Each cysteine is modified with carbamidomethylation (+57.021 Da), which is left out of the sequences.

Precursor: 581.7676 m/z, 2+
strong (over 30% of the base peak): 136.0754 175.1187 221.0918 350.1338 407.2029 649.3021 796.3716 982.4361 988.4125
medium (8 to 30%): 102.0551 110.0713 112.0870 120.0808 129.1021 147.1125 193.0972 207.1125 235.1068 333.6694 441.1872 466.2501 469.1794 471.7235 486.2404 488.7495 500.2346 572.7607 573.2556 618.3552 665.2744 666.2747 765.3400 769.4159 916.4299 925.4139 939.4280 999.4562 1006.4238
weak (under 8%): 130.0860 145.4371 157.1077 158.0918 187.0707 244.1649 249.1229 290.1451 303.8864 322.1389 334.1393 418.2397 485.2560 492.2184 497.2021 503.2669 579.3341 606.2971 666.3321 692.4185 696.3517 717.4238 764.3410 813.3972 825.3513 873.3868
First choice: YGEFYGRDR
Reliability: 99%
Modifications: none
Formula: C52H71N15O16
Mass error: +0.3 ppm
Matched intensity: 68%
Bonds covered: 7 of 8
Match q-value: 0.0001
Precursor neutral mass: 1161.521 Da
Marked peaks: 102.0551 is Imm-E; 112.0870 is Imm-R-NH3; 120.0808 is Imm-F; 136.0754 is Imm-Y; 157.1077 is y1-H2O; 158.0918 is y1-NH3; 175.1187 is y1; 187.0707 is internal GE; 193.0972 is a2; 221.0918 is b2; 290.1451 is y2; 322.1389 is a3; 333.6694 is y5++; 334.1393 is internal GEF; 350.1338 is b3; 407.2029 is y6++; 471.7235 is y7++; 485.2560 is y4-H2O; 486.2404 is y4-NH3; 492.2184 is internal YGRD; 497.2021 is b4; 500.2346 is y8++; 503.2669 is y4; 572.7607 is precursor-H2O++; 573.2556 is precursor-NH3++; 649.3021 is y5-NH3; 666.3321 is y5; 796.3716 is y6-NH3; 813.3972 is y6; 873.3868 is b7; 925.4139 is y7-NH3; 982.4361 is y8-NH3; 988.4125 is b8; 999.4562 is y8

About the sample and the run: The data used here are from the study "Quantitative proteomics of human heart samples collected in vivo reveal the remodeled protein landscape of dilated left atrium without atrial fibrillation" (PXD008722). Sample organism: Homo sapiens. Recorded for this sample: material: right atrium biopsy; clinical group: mitral valve regurgitation; fraction: 2. Protease used: trypsin. The instrument was Q Exactive, and the fragmentation method was HCD.